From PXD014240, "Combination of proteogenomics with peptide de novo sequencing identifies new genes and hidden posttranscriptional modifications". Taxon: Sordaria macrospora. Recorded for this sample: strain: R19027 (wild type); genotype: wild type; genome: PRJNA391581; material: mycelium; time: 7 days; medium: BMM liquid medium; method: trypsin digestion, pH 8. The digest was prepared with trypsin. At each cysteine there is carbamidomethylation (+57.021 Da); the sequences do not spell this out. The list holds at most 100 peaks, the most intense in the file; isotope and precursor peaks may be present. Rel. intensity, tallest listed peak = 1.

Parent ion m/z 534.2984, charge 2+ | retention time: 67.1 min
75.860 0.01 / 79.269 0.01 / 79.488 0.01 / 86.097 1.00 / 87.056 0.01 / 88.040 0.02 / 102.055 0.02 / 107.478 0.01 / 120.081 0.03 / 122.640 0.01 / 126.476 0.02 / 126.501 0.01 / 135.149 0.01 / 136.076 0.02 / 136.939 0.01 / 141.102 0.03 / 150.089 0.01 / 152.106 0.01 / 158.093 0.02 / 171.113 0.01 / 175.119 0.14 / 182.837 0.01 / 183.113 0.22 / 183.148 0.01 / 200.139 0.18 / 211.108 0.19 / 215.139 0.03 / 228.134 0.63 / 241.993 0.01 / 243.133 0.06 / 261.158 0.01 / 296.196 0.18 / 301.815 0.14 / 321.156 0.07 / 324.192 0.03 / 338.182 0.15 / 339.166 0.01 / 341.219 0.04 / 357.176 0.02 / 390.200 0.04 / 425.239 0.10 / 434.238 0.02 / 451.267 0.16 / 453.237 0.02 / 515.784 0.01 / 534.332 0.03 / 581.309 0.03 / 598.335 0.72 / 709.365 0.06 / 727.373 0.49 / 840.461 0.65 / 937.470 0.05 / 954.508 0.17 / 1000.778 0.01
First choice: LNLEFLYR (confident, 99%)
Formula: C51H78N12O13
Error: +1.0 ppm
Bonds covered: 7 of 7
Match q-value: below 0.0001
Peak labels: 86.097 imm(L/I), 87.056 imm(N), 102.055 imm(E), 120.081 imm(F), 136.076 imm(Y), 158.093 y1-NH3, 175.119 y1, 200.139 a2, 211.108 b2-NH3, 215.139 int. LE-CO, 228.134 b2, 243.133 int. LE, 261.158 int. FL, 321.156 y2-NH3, 324.192 b3-NH3, 338.182 y2, 339.166 int. NLE-H2O, 341.219 b3, 357.176 int. NLE, 390.200 int. LEF, 434.238 y3-NH3, 451.267 y3, 453.237 b4-NH3, 581.309 y4-NH3, 598.335 y4, 709.365 y5-H2O, 727.373 y5, 840.461 y6, 937.470 y7-NH3, 954.508 y7